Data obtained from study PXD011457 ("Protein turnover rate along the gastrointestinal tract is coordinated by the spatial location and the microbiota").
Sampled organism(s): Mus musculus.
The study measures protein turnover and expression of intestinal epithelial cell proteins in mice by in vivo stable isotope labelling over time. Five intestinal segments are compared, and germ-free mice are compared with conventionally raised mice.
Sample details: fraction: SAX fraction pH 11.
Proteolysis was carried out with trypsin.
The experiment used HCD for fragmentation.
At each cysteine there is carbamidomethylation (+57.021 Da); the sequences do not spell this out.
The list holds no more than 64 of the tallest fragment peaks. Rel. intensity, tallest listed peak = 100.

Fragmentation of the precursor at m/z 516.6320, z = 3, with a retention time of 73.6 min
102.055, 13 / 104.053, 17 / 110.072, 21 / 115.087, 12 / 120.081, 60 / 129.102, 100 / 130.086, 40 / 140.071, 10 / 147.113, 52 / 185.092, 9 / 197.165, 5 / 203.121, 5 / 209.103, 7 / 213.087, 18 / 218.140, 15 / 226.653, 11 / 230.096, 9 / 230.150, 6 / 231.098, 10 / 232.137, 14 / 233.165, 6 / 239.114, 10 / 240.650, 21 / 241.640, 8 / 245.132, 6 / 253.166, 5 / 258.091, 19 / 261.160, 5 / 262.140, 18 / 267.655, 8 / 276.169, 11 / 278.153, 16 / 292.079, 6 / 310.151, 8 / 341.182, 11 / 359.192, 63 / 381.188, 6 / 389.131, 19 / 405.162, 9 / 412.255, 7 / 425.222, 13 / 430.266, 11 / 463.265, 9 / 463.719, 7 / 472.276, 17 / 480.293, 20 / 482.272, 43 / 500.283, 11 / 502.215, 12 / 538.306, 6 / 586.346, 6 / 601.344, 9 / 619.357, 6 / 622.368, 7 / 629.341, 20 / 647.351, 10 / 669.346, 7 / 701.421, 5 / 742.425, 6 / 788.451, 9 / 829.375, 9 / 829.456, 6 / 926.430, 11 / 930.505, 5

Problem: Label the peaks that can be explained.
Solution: 147.113 (y1 +K); 262.140 (y2 +D); 359.192 (y3 +P); 472.276 (y4 +L); 701.421 (y6 +TK); 788.451 (y7 +S); 231.098 (b2 +ET); 500.283 (b4 +LR); 647.351 (b5 +F); 129.102 (y1-18); 130.086 (y1-17); 341.182 (y3-18); 213.087 (b2-18); 482.272 (b4-18); 241.640 (b4-18^2); 629.341 (b5-18); 742.425 (b6-18); 829.456 (b7-18); 930.505 (b8-18); 586.346 (b10-18^2); 102.055 (a1); 619.357 (a5); 230.150 (internal TK); 233.165 (internal FI-28); 261.160 (internal FI); 430.266 (internal ISTK); 120.081 (Imm-F)

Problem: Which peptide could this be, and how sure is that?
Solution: ETLRFISTKLPDK (confidence 99%)